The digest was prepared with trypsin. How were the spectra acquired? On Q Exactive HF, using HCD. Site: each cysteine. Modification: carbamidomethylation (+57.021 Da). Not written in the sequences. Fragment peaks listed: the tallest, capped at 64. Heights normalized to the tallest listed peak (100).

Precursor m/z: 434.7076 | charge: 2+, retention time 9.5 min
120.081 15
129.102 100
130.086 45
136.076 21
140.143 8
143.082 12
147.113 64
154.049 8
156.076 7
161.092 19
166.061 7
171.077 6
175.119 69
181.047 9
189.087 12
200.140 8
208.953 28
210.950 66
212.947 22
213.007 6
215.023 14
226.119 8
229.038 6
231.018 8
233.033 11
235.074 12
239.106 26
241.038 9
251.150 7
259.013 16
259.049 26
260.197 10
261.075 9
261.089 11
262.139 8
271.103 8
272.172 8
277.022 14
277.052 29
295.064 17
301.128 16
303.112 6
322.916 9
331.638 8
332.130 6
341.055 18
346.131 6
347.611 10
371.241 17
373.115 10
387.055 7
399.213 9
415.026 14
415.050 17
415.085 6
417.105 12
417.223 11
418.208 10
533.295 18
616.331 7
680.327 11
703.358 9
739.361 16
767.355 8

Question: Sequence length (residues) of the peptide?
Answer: Length: 8 residues.

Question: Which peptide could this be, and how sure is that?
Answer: TSM[Oxidation]SEGIK - 99%

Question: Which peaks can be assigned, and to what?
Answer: {"129.102": "y1-H2O", "147.113": "y1", "130.086": "y1-NH3", "161.092": "a2", "533.295": "y5", "189.087": "b2", "680.327": "y6", "260.197": "y2", "703.358": "y7-CH4SO", "767.355": "y7", "616.331": "y6-CH4SO", "171.077": "b2-H2O"}

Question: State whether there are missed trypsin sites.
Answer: Missed cleavages: none.

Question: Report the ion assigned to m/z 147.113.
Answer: At m/z 147.113: y1, corresponding to the last residue (K), charge 1+.

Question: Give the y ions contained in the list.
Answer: y1, y2, y5, y6 and y7.